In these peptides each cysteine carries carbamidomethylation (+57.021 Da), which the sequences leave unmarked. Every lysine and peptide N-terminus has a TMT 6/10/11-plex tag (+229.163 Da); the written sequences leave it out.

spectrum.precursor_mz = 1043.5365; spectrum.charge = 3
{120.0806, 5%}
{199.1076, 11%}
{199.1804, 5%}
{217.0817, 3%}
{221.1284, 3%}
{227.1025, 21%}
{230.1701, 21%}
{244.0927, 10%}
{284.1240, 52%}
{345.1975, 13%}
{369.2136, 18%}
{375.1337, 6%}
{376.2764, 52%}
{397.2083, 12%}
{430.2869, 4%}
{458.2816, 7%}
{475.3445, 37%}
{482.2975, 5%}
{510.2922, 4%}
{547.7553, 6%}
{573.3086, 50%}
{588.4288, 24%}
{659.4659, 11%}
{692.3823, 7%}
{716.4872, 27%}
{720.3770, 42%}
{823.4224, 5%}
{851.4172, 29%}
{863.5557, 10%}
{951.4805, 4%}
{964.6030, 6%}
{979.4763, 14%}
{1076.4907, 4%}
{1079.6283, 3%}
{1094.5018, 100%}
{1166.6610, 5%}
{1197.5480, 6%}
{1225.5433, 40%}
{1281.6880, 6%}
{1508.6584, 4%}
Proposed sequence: DLDFMQDMPEGLLLDSDTFGALVK, 0.99
Modified residues: only the fixed ones
Chemical formula: C134[13C]8H224N28[15N]2O44S2
Calculated monoisotopic mass: 3127.5863 Da
Matched intensity: 95%
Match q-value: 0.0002
Protein match: Phosphatidylinositol 4-phosphate 5-kinase type-1 gamma (Pip5k1c, Q5I6B8)
Taxon: Rattus norvegicus
Residues the ladder does not order: P9-G11
Peak identities:
376.2764,y1
475.3445,y2
588.4288,y3
659.4659,y4
716.4872,y5
863.5557,y6
964.6030,y7
1079.6283,y8
1166.6610,y9
1281.6880,y10
345.1975,b1
458.2816,b2
573.3086,b3
720.3770,b4
851.4172,b5
979.4763,b6
1094.5018,b7
1225.5433,b8
1508.6584,b11
1076.4907,b7-H2O
430.2869,a2
692.3823,a4
823.4224,a5
951.4805,a6
1197.5480,a8
199.1076,int(PE-CO)
217.0817,int(DT)
227.1025,int(PE)
244.0927,int(QD)
284.1240,int(PEG)
375.1337,int(MQD)
397.2083,int(PEGL)
510.2922,int(PEGLL)
120.0806,immonium F
230.1701,tag ion

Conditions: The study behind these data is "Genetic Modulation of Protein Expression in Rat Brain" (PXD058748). Organism(s): Rattus norvegicus. Proteins were digested with trypsin. Acquired on Orbitrap Fusion with HCD.